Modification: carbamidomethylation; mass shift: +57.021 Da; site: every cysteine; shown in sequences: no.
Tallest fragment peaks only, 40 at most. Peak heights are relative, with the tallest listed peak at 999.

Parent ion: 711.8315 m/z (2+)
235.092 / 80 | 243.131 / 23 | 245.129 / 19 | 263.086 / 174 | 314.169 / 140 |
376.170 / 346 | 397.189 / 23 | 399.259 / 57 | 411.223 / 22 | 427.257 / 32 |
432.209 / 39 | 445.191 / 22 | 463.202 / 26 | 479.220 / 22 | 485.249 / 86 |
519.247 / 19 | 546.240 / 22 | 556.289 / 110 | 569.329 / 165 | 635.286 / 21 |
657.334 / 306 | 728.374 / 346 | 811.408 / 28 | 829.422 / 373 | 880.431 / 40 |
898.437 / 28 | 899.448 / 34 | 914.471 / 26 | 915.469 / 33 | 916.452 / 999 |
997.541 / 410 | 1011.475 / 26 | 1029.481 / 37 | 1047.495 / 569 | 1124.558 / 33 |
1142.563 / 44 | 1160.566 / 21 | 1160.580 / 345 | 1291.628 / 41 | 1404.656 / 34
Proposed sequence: MMLMSTATAFYR
Chance of being right: 99%
PTMs: none | Calculated mass: 1421.6505 Da | Precursor error: -1.5 ppm | Matched intensity: 75% | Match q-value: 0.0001 | Organism: Homo sapiens | Measured neutral mass: 1421.648 Da
Marked peaks:
235.092 / 80 (a2+) | 243.131 / 23 (?) | 245.129 / 19 (?) | 263.086 / 174 (b2+) | 314.169 / 140 (?) |
376.170 / 346 (b3+) | 397.189 / 23 (?) | 399.259 / 57 (?) | 411.223 / 22 (?) | 427.257 / 32 (?) |
432.209 / 39 (?) | 445.191 / 22 (?) | 463.202 / 26 (int(MLMS)) | 479.220 / 22 (?) | 485.249 / 86 (y3+) |
519.247 / 19 (?) | 546.240 / 22 (?) | 556.289 / 110 (y4+) | 569.329 / 165 (?) | 635.286 / 21 (?) |
657.334 / 306 (y5+) | 728.374 / 346 (y6+) | 811.408 / 28 (y7-H2O+) | 829.422 / 373 (y7+) | 880.431 / 40 (?) |
898.437 / 28 (y8-H2O+) | 899.448 / 34 (?) | 914.471 / 26 (?) | 915.469 / 33 (?) | 916.452 / 999 (y8+) |
997.541 / 410 (?) | 1011.475 / 26 (?) | 1029.481 / 37 (y9-H2O+) | 1047.495 / 569 (y9+) | 1124.558 / 33 (?) |
1142.563 / 44 (y10-H2O+) | 1160.566 / 21 (?) | 1160.580 / 345 (y10+) | 1291.628 / 41 (y11+) | 1404.656 / 34 (?)

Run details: Sample species: Homo sapiens. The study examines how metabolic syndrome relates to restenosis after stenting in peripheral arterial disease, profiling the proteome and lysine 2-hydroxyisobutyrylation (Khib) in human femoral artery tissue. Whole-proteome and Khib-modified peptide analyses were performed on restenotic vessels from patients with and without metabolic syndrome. The sample was digested using trypsin. Acquisition was done on timsTOF Pro. Peaks come from MaxQuant's processed lists, in which most multiply charged fragments are given as 1+.